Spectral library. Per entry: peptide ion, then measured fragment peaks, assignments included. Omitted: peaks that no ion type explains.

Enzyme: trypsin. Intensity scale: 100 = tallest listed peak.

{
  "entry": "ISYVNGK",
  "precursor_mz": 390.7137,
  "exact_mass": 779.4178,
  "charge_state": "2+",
  "peak_list": {"84.083": [8, "immonium K-17"],"129.100": [12, "y1-18"],"130.087": [8, "y1-17"],"136.077": [12, "immonium Y"],"147.110": [9, "y1"],"173.128": [17, "a2"],"201.125": [18, "b2"],"204.134": [10, "y2"],"301.151": [9, "y3-17"],"318.173": [19, "y3"],"346.176": [9, "b3-18"],"350.168": [13, "int(SYV)"],"417.243": [35, "y4"],"580.310": [72, "y5"],"649.340": [17, "y6-18"],"667.347": [100, "y6"]}
}
Certainty: near certain

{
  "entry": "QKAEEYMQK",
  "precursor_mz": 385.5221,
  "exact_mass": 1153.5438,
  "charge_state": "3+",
  "peak_list": {"104.055": [36, "immonium M"],"129.100": [24, "y1-18"],"130.081": [12, "y1-17"],"136.072": [17, "immonium Y"],"147.110": [17, "y1"],"239.149": [29, "b2-18"],"240.127": [24, "b2-17"],"257.154": [12, "b2"],"258.143": [40, "y2-17"],"275.164": [17, "y2"],"285.133": [17, "y4^2+"],"311.177": [12, "b3-17"],"379.513": [17, "precursor-18^3+"],"406.216": [34, "y3"],"440.212": [17, "b4-17"],"568.267": [12, "b5-18"],"569.276": [100, "y4"],"680.305": [12, "y5-18"],"681.292": [12, "y5-17"],"731.326": [29, "b6-18"],"880.408": [12, "b7"]}
}
Certainty: near certain